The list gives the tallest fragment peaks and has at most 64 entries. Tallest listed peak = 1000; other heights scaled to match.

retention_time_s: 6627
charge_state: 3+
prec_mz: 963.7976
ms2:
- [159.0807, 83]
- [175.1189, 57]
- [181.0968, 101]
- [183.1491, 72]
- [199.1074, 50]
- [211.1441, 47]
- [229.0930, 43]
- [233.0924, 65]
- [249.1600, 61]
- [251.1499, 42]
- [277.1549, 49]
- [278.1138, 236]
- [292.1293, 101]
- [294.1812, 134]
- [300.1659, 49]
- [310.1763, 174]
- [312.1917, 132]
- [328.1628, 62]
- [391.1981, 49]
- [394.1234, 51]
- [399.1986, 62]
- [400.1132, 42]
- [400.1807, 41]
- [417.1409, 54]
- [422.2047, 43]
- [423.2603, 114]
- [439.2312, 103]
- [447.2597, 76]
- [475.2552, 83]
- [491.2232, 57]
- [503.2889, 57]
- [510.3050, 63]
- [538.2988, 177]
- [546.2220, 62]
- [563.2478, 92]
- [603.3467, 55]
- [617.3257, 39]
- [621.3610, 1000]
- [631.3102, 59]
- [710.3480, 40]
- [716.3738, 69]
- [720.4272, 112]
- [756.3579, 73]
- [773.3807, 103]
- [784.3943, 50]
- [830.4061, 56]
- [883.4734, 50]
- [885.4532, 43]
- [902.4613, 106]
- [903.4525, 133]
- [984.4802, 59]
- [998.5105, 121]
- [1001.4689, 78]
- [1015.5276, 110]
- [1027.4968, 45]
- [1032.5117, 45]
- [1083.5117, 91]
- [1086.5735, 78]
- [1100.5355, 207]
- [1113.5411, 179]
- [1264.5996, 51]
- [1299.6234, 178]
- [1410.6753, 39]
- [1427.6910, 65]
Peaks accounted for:
int PT-H2O 181.0968
int PI-CO 183.1491
int PT 199.1074
int PI 211.1441
int GGN 229.0930
int LY-CO 249.1600
int LY 277.1549
b2+ 278.1138
int YQ 292.1293
int PTL-H2O 294.1812
y2+ 310.1763
int PTL 312.1917
int QAQ 328.1628
b3+ 391.1981
int DDY 394.1234
int NLGD 400.1807
int WDD 417.1409
y3+ 423.2603
int PIGGN 439.2312
int PTLY 475.2552
int YQAQ 491.2232
int PIGGNV 538.2988
b5-NH3+ 546.2220
b5+ 563.2478
y5-H2O+ 603.3467
y5+ 621.3610
y6+ 720.4272
b7-NH3+ 756.3579
b7+ 773.3807
b8+ 830.4061
y8+ 998.5105
b10+ 1001.4689
b11-NH3+ 1083.5117
b11+ 1100.5355
y9+ 1113.5411
y10+ 1299.6234
y11+ 1427.6910
Proposed peptides:
- YNLGDPIGGNVYQAQWDDYVPTLYK: near certain
PTMs: none
Molecular formula: C134H189N31O41
Calculated mass: 2888.3657 Da
Backbone bonds with an ion: 15 of 24
Precursor neutral mass: 2888.371 Da
Stretches of unproven order: Y1-N2, G4-D5, P6-I7, G9-N10, Y12-A14, D18-Y19, P21-T22, Y24-K25

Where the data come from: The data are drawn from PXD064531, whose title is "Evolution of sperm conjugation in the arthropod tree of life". Recorded for this sample: organism: Cuerna striata; material: spermatostyles (pooled from several males); extract: SDS-PAGE gel slice, in-gel tryptic digest; fraction: gel slice 2. Protein cleavage by trypsin. These spectra were measured on Orbitrap Fusion Lumos.